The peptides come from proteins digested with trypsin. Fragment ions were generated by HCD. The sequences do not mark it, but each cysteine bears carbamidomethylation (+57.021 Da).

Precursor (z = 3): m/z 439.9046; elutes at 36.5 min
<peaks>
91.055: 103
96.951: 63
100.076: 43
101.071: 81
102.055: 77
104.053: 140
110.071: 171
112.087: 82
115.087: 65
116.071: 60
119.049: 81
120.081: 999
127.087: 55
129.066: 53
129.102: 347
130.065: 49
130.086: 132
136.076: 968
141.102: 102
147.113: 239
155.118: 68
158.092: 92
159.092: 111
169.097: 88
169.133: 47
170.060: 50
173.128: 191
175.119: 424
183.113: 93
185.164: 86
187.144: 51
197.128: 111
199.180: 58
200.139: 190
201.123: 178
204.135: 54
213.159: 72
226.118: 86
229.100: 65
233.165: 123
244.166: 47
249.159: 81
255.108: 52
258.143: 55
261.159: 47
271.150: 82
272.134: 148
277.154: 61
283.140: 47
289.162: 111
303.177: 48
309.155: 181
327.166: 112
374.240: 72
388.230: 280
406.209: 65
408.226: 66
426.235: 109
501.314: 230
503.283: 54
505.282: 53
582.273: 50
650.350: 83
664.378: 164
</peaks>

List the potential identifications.
  VPAGTPMYLVNR	secure, 99%

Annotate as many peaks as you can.
y1 175.12
y2 289.16
y3 388.23
y4 501.31
y5 664.38
b2 197.13
b5 426.24
y1-NH3 158.09
y2-H2O 271.15
y2-NH3 272.13
b5-H2O 408.23
b6-H2O 505.28
a2 169.13
internal-PAG 226.12
internal-PAGT 327.17
imm. M 104.05
imm. R-NH3 112.09
imm. Y 136.08

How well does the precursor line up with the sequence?
That is an error of +0.7 ppm, since the calculated m/z is 439.9043.

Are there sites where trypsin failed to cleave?
Zero missed sites.

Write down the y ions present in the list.
y1, y2, y3, y4 and y5.

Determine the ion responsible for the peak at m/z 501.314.
m/z 501.314 is labelled y4, which refers to the last 4 residues (LVNR), charge 1+.